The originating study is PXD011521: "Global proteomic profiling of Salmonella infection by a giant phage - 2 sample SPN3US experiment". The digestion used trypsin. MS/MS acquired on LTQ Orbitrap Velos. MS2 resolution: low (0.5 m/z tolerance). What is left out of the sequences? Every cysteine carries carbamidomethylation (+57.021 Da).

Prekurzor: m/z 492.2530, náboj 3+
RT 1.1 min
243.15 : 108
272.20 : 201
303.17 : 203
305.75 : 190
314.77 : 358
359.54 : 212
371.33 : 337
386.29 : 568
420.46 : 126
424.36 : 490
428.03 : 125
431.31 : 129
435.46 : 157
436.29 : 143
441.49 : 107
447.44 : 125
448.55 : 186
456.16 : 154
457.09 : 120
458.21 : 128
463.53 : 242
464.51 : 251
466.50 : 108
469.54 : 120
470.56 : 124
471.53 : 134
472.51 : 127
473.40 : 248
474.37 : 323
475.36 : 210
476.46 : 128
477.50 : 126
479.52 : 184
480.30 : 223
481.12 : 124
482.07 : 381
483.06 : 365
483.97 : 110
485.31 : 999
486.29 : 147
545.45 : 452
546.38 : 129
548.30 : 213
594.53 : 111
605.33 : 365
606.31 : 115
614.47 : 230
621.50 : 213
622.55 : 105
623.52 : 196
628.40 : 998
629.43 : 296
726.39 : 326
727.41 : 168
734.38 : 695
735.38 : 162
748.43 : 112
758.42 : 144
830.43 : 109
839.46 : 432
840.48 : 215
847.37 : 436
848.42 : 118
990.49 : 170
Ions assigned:
272.20 → y2 +PR
386.29 → y3 +N
485.31 → y4 +V
628.40 → y5 +E(+14.02)
314.77 → y5(2+)
371.33 → y6(2+) +I
428.03 → y7(2+) +L
623.52 → y10(2+) +EVY
458.21 → b4
734.38 → b6 +YL
847.37 → b7 +I
424.36 → b7(2+)
990.49 → b8 +E(+14.02)
545.45 → b9(2+) +V
486.29 → y4 M+1
629.43 → y5 M+1
735.38 → b6 M+1
848.42 → b7 M+1
Peptide: DNEVYLIE(+14.02)VNPR, 0.90
Mods: methylation on E8
Calculated monoisotopic mass: 1473.7464 Da
Precursor mass error: -6.2 ppm
Intensity explained: 45%
Cleavages seen: 8 of 11
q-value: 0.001
Neutral mass: 1473.737 Da